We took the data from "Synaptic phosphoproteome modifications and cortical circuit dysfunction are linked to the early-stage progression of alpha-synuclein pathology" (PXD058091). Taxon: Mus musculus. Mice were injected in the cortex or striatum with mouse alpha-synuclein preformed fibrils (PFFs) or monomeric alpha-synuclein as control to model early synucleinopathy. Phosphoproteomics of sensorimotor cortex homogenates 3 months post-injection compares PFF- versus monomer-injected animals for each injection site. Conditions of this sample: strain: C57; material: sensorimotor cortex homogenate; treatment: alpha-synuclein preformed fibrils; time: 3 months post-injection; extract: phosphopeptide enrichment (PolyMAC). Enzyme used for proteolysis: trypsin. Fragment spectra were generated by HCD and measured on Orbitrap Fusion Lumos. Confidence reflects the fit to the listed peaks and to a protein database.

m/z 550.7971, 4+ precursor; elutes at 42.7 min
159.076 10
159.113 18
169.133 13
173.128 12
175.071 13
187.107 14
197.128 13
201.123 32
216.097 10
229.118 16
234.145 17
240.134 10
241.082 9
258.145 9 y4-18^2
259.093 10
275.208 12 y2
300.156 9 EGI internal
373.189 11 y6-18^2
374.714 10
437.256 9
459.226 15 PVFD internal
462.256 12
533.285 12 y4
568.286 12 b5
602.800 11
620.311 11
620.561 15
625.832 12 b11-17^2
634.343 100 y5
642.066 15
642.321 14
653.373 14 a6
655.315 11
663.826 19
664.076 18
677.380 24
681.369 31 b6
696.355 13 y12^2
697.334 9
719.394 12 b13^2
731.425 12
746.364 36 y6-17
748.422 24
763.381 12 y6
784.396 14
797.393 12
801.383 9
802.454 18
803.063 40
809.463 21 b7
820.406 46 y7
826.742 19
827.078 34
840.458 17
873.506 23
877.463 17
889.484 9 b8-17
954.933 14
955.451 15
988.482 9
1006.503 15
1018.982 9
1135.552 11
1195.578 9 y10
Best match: QRPEGIKPVFDLGETEEKK [0.99]
Mods: none
Elemental formula: C97H158N26O32
Share of listed intensity explained: 36%
Bonds covered: 9 of 18
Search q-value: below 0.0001
Species: Mus musculus
Residues the ladder does not order: Q1-G5, P8-V9, F10-L12